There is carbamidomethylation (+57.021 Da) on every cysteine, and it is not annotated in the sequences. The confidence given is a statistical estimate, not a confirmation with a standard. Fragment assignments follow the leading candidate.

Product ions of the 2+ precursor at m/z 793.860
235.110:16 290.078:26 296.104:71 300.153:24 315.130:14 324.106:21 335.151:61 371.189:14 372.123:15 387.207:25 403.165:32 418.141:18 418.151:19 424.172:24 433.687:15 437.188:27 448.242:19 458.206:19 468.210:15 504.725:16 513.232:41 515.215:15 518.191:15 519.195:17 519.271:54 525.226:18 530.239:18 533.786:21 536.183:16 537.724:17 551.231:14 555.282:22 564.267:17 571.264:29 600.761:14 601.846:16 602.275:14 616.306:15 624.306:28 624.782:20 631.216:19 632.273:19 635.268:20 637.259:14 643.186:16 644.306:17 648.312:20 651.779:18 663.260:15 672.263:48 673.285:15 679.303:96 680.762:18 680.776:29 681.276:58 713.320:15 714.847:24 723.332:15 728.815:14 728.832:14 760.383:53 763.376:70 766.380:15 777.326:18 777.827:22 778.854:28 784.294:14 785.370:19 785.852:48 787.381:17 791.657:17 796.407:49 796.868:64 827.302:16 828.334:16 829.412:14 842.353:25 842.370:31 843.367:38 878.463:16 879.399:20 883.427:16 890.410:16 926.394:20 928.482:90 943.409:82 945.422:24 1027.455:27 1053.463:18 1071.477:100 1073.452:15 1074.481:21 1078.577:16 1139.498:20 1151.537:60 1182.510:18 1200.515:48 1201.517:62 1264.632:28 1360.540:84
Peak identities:
y8 1071.477
y5 679.303
y10 1360.540
y7 943.409
y9 isotope 1201.517
y2 335.151
y4 519.271
y10-NH3^2+ 672.263
y9 1200.515
internal LCE 403.165
y6 842.370
y10^2+ 680.776
b3 387.207
b9 1139.498
y7-NH3 926.394
y3 448.242
internal CEQ 418.141
y9-H2O 1182.510
y8-H2O 1053.463
b5 644.306
b7-H2O 890.410
y9^2+ 600.761
y11-NH3^2+ 728.815
Match: ILCEQTYCAICR
Certainty: 99%
Modifications: only the fixed ones
Formula: C65H107N19O21S3
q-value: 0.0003
Observed mass: 1585.705 Da

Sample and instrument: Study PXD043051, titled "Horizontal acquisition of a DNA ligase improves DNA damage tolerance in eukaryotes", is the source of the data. The origin of the sample is Adineta vaga. Digestion enzyme: trypsin. Instrument = timsTOF Pro.